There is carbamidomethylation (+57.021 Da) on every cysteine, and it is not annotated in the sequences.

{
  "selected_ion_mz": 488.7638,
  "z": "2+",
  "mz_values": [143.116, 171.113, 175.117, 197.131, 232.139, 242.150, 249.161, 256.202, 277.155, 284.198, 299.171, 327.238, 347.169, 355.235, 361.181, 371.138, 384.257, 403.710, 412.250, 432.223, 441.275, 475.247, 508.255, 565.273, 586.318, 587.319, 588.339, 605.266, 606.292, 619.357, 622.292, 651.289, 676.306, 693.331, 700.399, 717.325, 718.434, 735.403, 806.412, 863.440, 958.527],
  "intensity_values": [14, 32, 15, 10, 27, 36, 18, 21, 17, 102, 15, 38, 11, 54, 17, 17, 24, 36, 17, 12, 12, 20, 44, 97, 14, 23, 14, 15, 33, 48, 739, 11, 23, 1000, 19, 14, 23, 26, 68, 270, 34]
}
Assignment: LGIAGGFEGR
Posterior probability: 99%
Calculated monoisotopic mass: 975.5138 Da
Precursor error: -0.7 ppm
Intensity explained: 89%
Cleavages seen: 9 of 9
Measured neutral mass: 975.513 Da
Order not shown by the fragments: none
Peak assignments: 143.116 a(2); 171.113 b(2); 175.117 y(1); 232.139 y(2); 242.150 internal GIA; 256.202 a(3); 284.198 b(3); 299.171 internal GIAG; 327.238 a(4); 347.169 y(7) 2+; 355.235 b(4); 361.181 y(3); 384.257 a(5); 403.710 y(8) 2+; 412.250 b(5); 432.223 y(9) 2+; 508.255 y(4); 565.273 y(5); 605.266 y(6)-NH3; 622.292 y(6); 676.306 y(7)-NH3; 693.331 y(7); 806.412 y(8); 863.440 y(9)

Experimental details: The sample originates from Sus scrofa domesticus. Experimental condition: material: spermatozoa. Protease used: trypsin. The mass spectrometer was TripleTOF 5600.